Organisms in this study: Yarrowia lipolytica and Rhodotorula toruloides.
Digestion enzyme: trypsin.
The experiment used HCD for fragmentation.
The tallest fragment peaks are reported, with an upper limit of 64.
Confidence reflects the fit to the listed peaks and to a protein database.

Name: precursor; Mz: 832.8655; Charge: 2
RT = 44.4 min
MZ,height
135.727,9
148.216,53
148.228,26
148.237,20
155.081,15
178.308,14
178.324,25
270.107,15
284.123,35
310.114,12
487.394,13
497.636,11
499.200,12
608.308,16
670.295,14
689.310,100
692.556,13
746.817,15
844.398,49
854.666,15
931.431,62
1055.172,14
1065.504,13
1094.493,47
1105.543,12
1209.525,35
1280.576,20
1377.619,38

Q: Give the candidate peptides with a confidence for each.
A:
1. ATDPADYSPDQLEDK	99%

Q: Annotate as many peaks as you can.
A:
689.310	y12 2+
931.431	y8
844.398	y7
1094.493	y9
1377.619	y12
1209.525	y10
284.123	internal DPA
1280.576	y11
155.081	b2-H2O
746.817	y13 2+
270.107	b3-H2O